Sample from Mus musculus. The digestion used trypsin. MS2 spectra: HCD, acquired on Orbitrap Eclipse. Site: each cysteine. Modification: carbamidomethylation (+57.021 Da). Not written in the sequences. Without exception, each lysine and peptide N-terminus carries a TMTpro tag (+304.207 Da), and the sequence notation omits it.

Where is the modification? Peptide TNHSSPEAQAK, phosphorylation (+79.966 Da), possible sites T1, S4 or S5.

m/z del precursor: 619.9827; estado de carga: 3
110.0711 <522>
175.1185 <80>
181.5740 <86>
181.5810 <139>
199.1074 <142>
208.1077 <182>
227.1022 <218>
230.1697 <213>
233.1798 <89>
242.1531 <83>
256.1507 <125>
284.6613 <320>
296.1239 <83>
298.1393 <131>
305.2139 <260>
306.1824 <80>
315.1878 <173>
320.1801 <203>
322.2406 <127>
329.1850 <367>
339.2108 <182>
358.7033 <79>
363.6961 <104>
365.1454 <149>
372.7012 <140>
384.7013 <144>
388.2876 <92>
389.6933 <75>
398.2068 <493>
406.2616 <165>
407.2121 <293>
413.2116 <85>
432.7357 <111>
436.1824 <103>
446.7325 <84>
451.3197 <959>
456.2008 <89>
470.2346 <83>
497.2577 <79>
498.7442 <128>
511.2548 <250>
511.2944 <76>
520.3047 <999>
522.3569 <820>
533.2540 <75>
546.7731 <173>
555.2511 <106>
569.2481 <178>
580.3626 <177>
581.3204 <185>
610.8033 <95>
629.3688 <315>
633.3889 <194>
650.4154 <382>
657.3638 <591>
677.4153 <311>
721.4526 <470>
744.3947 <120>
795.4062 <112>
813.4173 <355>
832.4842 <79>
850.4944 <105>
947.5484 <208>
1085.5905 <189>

Compatible with b4^2 at 372.7012 and b4 at 744.3947: S5. Not compatible: S4. It is S5, and not T1, that fits b3^2 at 329.1850, b2 at 520.3047 and b3 at 657.3638. With the modification at S5, the peptide reads TNHSS(+79.97)PEAQAK.

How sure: near certain, 98%
Labelled peaks:
* 451.3197 = y1
* 522.3569 = y2
* 650.4154 = y3
* 721.4526 = y4
* 850.4944 = y5
* 947.5484 = y6
* 406.2616 = b1
* 520.3047 = b2
* 657.3638 = b3
* 329.1850 = b3^2
* 744.3947 = b4
* 372.7012 = b4^2
* 456.2008 = b5^2
* 569.2481 = b7^2
* 633.3889 = y3-NH3
* 832.4842 = y5-H2O
* 320.1801 = b3-H2O^2
* 363.6961 = b4-H2O^2
* 813.4173 = b5-H3PO4
* 407.2121 = b5-H3PO4^2
* 629.3688 = a3
* 199.1074 = internal PE-CO
* 227.1022 = internal PE
* 298.1393 = internal PEA
* 110.0711 = imm. H
* 305.2139 = tag ion